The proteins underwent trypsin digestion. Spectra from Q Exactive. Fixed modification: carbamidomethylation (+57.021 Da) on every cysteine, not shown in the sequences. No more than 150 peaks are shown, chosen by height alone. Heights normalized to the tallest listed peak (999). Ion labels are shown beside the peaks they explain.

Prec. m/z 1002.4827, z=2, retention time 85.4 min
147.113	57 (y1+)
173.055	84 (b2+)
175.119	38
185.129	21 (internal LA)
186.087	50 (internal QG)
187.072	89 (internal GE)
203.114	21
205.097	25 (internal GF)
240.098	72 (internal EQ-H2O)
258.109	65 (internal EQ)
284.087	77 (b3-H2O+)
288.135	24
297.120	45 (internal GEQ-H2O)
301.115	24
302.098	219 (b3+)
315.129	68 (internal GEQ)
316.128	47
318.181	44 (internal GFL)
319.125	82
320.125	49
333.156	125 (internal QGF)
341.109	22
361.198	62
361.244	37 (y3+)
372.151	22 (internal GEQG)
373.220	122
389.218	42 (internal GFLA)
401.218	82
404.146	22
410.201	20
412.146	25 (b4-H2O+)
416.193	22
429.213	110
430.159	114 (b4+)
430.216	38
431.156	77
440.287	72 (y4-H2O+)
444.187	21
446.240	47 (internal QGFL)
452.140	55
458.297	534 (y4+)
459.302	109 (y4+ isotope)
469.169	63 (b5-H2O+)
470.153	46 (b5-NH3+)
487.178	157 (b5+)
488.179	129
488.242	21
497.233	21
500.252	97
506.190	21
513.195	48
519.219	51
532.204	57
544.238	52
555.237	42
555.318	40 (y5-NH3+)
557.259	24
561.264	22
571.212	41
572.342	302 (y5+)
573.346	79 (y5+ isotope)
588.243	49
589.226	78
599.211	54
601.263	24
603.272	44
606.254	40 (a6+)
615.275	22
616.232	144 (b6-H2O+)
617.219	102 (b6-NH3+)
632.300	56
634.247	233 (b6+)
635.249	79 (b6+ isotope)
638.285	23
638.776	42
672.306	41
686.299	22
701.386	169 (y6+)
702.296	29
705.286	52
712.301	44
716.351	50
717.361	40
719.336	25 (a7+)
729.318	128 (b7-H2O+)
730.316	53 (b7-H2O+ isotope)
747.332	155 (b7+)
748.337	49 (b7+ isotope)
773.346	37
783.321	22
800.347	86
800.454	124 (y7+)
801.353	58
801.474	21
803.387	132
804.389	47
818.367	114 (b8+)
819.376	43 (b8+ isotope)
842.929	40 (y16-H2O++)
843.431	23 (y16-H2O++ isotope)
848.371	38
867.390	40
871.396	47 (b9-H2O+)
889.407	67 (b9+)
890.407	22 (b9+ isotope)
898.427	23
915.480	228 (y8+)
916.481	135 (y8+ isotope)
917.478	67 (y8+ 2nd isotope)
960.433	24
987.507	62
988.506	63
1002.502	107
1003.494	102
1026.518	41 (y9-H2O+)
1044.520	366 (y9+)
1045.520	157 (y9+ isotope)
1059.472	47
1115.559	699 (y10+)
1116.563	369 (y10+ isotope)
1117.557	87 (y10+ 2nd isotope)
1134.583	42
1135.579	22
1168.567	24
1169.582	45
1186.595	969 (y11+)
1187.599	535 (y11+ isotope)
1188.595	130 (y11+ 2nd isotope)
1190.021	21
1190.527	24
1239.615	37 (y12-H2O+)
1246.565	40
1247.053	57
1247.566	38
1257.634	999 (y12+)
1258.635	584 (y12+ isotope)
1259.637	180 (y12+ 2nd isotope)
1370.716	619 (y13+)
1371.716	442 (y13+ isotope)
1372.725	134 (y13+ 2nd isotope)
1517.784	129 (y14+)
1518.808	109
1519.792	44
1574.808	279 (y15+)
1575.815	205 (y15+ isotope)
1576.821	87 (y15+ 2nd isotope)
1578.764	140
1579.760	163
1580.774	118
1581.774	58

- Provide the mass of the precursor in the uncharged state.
  From (m/z − 1.00728) × 2 we get 2002.951 Da.

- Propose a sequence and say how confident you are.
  {"DGEQGFLAAAEDVENPTLK": "firm, 99%"}

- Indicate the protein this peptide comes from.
  PA2169 family four-helix-bundle protein (EHO51_08470, A0A3G8M7H5, Methylocystis rosea), residues 19 to 37; it is shared, with other genes numbering 1.

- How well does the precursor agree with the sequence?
  The error is +1.2 ppm, given a calculated m/z of 1002.4815.